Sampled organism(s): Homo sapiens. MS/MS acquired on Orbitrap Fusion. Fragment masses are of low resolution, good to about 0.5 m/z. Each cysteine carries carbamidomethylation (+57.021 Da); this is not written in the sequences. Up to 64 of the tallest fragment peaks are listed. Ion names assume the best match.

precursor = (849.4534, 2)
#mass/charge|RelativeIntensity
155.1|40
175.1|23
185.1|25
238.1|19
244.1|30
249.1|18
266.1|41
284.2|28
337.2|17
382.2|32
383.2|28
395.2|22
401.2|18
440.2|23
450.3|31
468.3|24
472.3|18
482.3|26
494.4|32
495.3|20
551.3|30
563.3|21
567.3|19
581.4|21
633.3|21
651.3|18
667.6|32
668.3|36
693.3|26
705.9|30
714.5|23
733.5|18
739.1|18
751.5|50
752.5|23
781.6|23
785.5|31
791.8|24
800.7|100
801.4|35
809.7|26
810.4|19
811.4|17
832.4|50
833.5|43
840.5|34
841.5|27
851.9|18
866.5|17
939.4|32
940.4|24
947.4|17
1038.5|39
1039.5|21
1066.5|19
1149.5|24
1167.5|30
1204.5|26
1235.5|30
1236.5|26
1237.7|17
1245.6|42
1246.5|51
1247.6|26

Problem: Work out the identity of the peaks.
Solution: 155.1 -> y1 +K[Label:13C(6)15N(2)] | 284.2 -> y2 +E | 494.4 -> y4 +PL | 551.3 -> y5 +G | 751.5 -> y7 +SL | 866.5 -> y8 +D | 1066.5 -> y10 +TV | 781.6 -> y14^2 | 832.4 -> b7 | 947.4 -> b8 +D | 1204.5 -> b11 +SLG | 651.3 -> b12^2 +P | 266.1 -> y2-H2O | 733.5 -> b6 or y7-H2O | 840.5 -> precursor-H2O^2 | 752.5 -> y7 isotope

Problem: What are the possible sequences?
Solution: K[Label:13C(6)15N(2)]K[Label:13C(6)15N(2)]DDETVDSLGPLEK[Label:13C(6)15N(2)]
How sure: almost certain, 99%

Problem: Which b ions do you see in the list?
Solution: b7, b8, b11 and b12.

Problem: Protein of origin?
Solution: Cell division cycle protein 23 homolog (CDC23, Q9UJX2), residues 129 to 143.